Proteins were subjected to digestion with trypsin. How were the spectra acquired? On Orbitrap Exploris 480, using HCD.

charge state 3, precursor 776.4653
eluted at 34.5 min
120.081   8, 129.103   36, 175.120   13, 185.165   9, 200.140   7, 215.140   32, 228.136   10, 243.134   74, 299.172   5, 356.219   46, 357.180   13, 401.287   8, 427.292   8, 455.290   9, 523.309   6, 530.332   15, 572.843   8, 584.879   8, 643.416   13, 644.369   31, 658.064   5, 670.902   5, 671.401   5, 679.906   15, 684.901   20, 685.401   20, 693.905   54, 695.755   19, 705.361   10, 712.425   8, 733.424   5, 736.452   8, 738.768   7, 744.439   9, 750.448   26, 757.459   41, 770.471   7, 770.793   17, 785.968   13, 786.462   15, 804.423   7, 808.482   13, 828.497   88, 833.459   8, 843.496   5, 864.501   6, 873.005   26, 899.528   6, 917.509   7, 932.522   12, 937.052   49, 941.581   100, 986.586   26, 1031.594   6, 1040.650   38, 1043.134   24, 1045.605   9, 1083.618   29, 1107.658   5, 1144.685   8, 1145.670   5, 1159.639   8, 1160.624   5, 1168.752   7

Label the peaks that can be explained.
941.581 → y(8)
828.497 → y(7)
243.134 → b(2)
693.905 → b(12)^2
937.052 → y(16)^2
356.219 → b(3)
757.459 → y(6)
1040.650 → y(9)
215.140 → a(2)
644.369 → b(11)^2
873.005 → y(15)^2
986.586 → y(17)^2
750.448 → b(13)^2
1043.134 → y(18)^2
685.401 → b(12)-H2O^2+i
684.901 → b(12)-H2O^2
695.755 → y(18)^3
770.793 → p-NH3^3
530.332 → y(4)
808.482 → y(14)^2
643.416 → y(5)
785.968 → b(14)^2
175.120 → y(1)
357.180 → int. NLE
228.136 → int. NL
455.290 → b(4)
744.439 → y(13)^2
120.081 → immonium F
1159.639 → b(10)
427.292 → a(4)
584.879 → y(10)^2
401.287 → y(3)
712.425 → b(6)
200.140 → int. NL-CO
738.768 → y(19)^3
1168.752 → y(10)
899.528 → b(16)^2
671.401 → y(12)^2+i
1107.658 → y(19)^2
670.902 → y(12)^2
658.064 → y(17)^3
299.172 → int. IAN

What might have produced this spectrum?
#1 LELVKEKFGDKVIANLELLR - 99%